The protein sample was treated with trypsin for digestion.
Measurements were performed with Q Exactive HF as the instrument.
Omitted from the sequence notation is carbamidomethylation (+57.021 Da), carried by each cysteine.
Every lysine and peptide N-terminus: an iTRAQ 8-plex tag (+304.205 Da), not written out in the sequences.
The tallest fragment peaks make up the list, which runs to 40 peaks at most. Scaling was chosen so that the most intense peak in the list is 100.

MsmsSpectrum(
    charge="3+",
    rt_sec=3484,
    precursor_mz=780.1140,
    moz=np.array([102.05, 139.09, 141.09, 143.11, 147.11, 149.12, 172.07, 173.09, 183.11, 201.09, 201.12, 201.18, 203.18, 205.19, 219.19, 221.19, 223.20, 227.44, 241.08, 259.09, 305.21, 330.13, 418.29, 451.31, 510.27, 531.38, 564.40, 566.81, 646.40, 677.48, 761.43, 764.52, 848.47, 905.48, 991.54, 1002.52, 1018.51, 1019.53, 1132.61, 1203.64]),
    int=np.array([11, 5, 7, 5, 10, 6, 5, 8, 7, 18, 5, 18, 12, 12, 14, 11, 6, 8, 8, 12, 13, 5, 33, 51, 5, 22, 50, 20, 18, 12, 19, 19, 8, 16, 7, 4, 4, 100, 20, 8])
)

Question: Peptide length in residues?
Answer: Its length is 16 residues.

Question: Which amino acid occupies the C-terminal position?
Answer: K (lysine).

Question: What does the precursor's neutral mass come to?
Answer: The neutral mass is 2337.320 Da, from (m/z − 1.00728) × 3.

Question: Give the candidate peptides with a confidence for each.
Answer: LLDDSGNIAEELSILK
Match confidence: almost certain
Could also be: -

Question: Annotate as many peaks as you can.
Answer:
m/z 451.31: y1
m/z 564.40: y2
m/z 677.48: y3
m/z 764.52: y4
m/z 418.29: b1
m/z 531.38: b2
m/z 646.40: b3
m/z 761.43: b4
m/z 848.47: b5
m/z 905.48: b6
m/z 1019.53: b7
m/z 1132.61: b8
m/z 1203.64: b9
m/z 991.54: a7
m/z 173.09: internal AE-CO
m/z 183.11: internal LS-H2O
m/z 201.09: internal AE
m/z 201.12: internal LS
m/z 259.09: internal EE
m/z 330.13: internal AEE
m/z 102.05: Imm-E
m/z 305.21: whole tag

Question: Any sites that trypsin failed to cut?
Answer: Missed cleavages: none.